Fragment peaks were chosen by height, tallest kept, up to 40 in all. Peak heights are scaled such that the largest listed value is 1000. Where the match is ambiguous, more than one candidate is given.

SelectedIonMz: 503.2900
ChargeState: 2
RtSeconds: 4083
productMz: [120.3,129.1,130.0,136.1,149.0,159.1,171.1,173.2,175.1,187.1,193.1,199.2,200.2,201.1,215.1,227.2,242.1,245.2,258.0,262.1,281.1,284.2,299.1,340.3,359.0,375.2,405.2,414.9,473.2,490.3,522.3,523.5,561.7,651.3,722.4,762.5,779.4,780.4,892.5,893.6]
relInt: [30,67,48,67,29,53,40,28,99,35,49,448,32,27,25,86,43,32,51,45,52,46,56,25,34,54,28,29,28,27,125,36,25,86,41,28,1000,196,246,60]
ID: ILGAEFLSR
Confidence: high
Formula: C46H76N12O13 | Theoretical neutral mass: 1004.5655 Da | Share of listed intensity explained: 73% | Bond coverage: 8 of 8 | Protein: Phosphoribosylglycinamide formyltransferase (purN, I7FKH1) | Protein positions: 101-109 | Measured neutral mass: 1004.565 Da
Identified fragments: y_7+ (779.4), a_2+ (199.2), y_8+ (892.5), y_7+ isotope (780.4), y_4+ (522.3), y_1+ (175.1), b_2+ (227.2), y_5+ (651.3), y_8+ isotope (893.6), y_3+ (375.2), b_3+ (284.2), y_2+ (262.1), y_6+ (722.4), y_4+ isotope (523.5), y_2-NH3+ (245.2)

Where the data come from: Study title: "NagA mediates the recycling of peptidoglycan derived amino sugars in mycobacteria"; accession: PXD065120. The sample was taken from Mycolicibacterium smegmatis. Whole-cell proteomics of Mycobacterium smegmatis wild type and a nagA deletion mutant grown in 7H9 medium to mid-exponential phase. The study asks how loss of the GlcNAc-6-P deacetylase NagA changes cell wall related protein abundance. Sample details: material: whole cells; medium: Middlebrook 7H9; time: mid-exponential phase (OD600 0.8); genotype: nagA deletion mutant. Digest: trypsin. MS/MS acquired on Orbitrap Fusion. The fragment scans are low resolution (about ±0.5 m/z).